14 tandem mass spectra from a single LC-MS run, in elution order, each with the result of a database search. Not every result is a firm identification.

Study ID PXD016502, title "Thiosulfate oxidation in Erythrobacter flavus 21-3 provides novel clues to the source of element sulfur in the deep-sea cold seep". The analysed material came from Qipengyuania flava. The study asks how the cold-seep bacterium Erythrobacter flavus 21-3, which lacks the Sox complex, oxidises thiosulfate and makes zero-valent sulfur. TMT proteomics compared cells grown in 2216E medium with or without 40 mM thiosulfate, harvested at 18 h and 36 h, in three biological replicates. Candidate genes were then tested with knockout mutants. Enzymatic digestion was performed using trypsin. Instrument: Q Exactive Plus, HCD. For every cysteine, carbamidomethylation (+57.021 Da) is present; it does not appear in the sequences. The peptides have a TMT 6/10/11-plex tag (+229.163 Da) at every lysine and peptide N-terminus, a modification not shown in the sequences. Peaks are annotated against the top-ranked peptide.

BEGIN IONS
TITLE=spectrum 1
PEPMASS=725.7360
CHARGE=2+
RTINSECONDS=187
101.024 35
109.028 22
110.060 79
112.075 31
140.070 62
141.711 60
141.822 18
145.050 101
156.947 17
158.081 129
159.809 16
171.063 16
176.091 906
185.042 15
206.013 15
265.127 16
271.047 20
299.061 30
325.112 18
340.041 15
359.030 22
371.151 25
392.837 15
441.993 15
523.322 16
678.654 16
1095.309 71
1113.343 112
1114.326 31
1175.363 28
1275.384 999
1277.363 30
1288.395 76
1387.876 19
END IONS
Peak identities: none made
Proposed peptides: no reliable match

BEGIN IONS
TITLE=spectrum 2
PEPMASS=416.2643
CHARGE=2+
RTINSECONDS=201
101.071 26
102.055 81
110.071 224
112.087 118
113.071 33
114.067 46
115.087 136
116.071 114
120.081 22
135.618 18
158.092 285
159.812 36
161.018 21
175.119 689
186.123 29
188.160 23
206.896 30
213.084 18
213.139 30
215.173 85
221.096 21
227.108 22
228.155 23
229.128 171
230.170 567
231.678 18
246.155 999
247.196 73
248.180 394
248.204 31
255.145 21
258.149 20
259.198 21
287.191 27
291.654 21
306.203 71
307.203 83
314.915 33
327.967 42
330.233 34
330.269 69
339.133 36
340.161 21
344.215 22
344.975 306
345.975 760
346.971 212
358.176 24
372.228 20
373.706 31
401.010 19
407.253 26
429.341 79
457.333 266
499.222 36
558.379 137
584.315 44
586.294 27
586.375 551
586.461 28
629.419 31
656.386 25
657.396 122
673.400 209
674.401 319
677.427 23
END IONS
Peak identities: none made
Proposed peptides: not identified

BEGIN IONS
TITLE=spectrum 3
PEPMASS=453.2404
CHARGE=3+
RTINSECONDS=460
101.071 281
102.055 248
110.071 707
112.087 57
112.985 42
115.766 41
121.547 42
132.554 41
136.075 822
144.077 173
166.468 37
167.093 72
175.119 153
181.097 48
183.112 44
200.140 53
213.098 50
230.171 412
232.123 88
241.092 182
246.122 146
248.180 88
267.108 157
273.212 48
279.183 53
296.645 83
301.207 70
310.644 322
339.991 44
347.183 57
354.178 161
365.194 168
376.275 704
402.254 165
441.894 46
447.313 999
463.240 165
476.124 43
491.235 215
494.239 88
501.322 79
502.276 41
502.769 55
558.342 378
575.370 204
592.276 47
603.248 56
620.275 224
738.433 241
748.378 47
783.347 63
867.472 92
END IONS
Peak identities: none made
Proposed peptides: unknown

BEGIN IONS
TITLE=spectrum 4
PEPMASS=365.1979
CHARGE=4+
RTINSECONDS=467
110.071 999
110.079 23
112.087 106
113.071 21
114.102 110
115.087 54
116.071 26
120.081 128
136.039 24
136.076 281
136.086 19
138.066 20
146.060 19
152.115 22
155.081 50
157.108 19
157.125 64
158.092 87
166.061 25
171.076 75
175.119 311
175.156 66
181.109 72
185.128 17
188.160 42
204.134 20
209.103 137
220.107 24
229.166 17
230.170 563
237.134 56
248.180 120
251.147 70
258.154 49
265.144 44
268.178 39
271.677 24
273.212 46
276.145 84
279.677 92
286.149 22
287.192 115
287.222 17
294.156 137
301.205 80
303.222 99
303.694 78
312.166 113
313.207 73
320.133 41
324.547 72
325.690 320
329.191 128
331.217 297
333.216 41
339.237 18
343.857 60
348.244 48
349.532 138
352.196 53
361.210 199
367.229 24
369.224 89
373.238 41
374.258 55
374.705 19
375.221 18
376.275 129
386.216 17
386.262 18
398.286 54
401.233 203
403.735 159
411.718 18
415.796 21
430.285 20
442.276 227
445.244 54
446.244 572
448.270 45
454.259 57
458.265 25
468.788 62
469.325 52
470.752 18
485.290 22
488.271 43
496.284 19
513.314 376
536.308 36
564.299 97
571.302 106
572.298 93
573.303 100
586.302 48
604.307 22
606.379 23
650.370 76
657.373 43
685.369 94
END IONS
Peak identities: none made
Proposed peptides: no reliable match

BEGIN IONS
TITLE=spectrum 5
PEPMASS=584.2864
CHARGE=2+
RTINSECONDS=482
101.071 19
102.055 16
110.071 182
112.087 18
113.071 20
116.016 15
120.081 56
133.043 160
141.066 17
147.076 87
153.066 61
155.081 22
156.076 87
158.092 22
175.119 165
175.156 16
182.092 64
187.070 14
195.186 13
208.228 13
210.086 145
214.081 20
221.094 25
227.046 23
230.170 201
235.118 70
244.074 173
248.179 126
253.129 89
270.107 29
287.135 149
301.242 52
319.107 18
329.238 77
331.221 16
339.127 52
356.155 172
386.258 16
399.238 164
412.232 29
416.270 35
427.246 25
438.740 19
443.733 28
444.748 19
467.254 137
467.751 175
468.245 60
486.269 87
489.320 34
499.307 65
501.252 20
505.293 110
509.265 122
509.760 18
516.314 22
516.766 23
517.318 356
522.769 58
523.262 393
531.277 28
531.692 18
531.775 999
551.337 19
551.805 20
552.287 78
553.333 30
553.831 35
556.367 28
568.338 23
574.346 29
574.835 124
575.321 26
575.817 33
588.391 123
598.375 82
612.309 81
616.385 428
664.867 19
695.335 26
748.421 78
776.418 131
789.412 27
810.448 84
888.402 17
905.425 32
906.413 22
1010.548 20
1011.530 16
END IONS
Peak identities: none made
Proposed peptides: no reliable match

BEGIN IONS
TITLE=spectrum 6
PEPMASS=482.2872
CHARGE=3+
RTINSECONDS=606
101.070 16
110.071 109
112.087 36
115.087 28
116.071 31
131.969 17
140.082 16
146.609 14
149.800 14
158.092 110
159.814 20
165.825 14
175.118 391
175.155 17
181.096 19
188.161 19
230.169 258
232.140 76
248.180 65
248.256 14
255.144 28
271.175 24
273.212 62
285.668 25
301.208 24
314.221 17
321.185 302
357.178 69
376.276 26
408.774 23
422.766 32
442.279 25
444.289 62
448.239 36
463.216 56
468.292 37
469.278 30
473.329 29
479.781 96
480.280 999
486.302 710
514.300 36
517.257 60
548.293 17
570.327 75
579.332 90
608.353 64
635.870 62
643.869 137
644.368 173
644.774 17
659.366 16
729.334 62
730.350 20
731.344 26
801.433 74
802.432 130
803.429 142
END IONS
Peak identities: b5^2+ (480.280) | y4 (486.302) | y1 (175.118) | tag ion (230.169) | y1-NH3 (158.092) | b7^2+ (579.332) | b7-H2O^2+ (570.327) | y6-NH3^2+ (357.178) | b8^2+ (635.870) | a1 (273.212) | y4-H2O (468.292) | immonium R-NH3 (112.087) | b4^2+ (422.766) | y4-NH3 (469.278) | y2-NH3 (271.175) | b1 (301.208)
Proposed peptides:
1. AGKEDPTLR (about even, 60%)
2. something else (about even, 40%)

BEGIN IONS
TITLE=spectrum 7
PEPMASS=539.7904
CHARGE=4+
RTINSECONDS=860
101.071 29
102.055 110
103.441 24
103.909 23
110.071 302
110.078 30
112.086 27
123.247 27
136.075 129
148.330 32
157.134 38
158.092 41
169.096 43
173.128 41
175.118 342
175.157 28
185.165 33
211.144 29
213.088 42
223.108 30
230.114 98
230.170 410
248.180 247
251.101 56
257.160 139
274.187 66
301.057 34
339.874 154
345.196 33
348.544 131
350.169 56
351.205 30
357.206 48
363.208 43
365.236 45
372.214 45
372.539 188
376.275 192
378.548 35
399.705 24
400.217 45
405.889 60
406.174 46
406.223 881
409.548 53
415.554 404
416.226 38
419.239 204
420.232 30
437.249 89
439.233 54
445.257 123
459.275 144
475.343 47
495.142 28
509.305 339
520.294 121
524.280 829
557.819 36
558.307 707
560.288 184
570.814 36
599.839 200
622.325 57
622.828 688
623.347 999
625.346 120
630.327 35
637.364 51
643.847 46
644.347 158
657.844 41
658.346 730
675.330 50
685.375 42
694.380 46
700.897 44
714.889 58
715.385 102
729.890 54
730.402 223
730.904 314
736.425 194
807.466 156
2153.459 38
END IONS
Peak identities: none made
Proposed peptides: unknown

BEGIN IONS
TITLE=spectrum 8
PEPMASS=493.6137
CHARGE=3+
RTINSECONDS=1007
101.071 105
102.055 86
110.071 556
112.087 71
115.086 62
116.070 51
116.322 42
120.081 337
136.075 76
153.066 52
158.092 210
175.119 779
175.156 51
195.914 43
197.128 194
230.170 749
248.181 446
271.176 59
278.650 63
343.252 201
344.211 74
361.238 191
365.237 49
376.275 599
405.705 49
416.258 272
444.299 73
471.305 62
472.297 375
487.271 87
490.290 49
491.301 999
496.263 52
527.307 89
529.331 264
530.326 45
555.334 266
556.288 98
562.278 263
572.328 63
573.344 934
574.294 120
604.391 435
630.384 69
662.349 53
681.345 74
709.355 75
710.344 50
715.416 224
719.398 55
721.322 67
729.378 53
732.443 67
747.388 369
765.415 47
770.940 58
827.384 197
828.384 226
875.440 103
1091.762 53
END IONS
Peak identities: tag ion (230.170) | y1 (376.275) | y3 (604.391) | b5 (747.388) | b3-CH4SO (555.334) | y5-NH3 (715.416) | b1 (343.252) | b7 (875.440) | immonium E (102.055) | y5 (732.443) | a5 (719.398) | b5-H2O (729.378) | b2 (490.290)
Proposed peptides:
1. IM[+15.9949]EGAAGDLK (about even, 40%)
2. IM[+15.9949]EGAAGLDK (less likely, 5%)
3. something else (about even, 55%)
These differ by one swap of neighbours.

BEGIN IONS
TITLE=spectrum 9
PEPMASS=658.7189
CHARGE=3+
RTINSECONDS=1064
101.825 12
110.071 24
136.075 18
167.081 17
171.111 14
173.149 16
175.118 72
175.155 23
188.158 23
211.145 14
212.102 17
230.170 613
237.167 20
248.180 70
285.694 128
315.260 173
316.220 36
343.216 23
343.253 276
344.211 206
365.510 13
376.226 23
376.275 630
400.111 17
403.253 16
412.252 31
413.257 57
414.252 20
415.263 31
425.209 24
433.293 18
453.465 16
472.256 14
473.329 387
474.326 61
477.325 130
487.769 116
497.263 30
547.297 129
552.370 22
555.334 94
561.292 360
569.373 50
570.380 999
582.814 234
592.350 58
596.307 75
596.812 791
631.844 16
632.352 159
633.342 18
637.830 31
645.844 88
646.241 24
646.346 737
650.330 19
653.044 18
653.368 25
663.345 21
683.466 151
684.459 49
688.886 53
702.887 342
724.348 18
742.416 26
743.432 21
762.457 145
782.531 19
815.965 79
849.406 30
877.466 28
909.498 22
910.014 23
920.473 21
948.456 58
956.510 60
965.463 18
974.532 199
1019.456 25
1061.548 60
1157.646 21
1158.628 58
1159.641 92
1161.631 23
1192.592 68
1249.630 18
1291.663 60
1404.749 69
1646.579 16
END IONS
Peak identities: none made
Proposed peptides: no reliable match

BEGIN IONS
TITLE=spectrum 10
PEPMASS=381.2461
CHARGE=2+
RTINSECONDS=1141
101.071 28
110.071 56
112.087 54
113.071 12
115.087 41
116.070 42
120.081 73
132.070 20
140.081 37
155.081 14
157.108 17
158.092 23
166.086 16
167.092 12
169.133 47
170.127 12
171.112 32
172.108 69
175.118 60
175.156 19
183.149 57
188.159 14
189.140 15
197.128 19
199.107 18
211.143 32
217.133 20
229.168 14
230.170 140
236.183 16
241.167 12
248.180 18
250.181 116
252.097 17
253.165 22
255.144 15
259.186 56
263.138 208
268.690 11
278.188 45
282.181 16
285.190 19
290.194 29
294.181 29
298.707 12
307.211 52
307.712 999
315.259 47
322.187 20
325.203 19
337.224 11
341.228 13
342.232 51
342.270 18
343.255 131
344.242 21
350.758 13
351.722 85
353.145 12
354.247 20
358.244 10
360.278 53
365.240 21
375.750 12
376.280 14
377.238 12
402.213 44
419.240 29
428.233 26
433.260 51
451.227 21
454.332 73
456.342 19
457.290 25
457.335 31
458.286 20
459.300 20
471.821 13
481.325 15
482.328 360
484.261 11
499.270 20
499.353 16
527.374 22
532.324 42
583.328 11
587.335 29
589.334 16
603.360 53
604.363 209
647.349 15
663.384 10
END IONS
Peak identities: none made
Proposed peptides: unknown

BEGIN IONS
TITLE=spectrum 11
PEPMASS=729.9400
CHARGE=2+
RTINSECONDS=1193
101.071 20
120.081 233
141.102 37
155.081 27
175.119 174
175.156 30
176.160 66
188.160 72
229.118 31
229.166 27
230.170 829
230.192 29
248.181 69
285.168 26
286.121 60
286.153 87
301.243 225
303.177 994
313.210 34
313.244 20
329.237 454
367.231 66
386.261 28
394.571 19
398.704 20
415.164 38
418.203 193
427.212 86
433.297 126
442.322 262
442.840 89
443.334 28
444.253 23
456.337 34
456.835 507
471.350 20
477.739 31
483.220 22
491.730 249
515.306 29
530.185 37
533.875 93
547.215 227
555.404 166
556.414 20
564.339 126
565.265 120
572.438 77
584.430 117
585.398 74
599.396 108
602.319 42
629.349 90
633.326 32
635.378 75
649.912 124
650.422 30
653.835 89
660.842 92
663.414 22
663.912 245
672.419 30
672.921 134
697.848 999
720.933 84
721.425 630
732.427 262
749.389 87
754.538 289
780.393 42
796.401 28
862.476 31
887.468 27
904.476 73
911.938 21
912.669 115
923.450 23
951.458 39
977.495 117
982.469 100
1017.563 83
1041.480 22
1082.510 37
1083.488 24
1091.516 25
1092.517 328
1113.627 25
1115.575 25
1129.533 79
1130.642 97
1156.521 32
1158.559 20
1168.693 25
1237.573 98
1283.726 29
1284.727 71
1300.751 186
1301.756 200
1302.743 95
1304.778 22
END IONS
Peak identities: tag ion (230.170) | prec-NH3^2+ (721.425) | b4^2+ (456.835) | b1 (329.237) | b2 (442.322) | b8^2+ (663.912) | y5 (547.215) | a1 (301.243) | b3 (555.404) | internal-ILK (584.430) | b4 (912.669) | b7^2+ (599.396) | y8 (1130.642) | b6^2+ (533.875) | prec-H2O^2+ (720.933) | y7 (1017.563) | y6 (904.476) | internal-PGM (286.121) | internal-PGME (415.164) | y5-NH3 (530.185) | y8-NH3 (1113.627)
Proposed peptides:
1. VILKPGMEN (highly likely, 90%)
Formula: C60[13C]8H117N13[15N]2O17S
Residues the ladder does not order: P5-G6

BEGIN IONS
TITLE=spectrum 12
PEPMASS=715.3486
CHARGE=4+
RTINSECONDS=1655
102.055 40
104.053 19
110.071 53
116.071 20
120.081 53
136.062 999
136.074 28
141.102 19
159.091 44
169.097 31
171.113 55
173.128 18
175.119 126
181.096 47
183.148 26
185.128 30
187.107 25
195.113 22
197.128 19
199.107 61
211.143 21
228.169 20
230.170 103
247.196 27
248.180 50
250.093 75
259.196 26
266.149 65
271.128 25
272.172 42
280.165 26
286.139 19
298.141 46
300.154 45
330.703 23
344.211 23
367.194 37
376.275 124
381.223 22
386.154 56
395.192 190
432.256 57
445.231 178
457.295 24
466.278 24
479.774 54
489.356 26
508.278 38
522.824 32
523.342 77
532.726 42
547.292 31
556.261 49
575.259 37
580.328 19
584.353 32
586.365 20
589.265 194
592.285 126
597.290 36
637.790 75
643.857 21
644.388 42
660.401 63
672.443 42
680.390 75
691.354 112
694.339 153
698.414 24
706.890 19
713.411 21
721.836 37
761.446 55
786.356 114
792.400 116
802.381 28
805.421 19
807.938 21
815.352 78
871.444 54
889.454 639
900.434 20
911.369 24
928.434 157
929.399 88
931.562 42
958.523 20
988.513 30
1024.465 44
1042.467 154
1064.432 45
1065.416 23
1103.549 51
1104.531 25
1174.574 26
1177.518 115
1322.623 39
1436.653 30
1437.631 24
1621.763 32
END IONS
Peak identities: none made
Proposed peptides: not identified

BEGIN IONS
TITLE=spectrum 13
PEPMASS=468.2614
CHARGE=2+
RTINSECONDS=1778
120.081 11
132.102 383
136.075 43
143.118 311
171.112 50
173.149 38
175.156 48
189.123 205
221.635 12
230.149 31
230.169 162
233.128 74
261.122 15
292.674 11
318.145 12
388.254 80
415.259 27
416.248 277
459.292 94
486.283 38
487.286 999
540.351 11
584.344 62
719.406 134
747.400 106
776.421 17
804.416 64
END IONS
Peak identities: none made
Proposed peptides: unknown

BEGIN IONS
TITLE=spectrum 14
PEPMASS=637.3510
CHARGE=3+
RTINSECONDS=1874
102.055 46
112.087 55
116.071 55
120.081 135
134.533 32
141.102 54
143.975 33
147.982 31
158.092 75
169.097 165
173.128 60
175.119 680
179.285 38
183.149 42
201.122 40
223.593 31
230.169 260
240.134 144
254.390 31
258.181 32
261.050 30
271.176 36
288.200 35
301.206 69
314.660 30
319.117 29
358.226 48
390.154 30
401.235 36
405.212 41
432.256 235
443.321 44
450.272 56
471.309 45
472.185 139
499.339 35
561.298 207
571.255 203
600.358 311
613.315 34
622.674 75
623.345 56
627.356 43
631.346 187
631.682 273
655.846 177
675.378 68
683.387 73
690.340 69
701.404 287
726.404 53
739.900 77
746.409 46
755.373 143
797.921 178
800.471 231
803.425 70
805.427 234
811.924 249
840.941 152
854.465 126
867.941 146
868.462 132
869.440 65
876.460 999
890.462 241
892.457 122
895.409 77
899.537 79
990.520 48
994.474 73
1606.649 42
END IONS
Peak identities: none made
Proposed peptides: not identified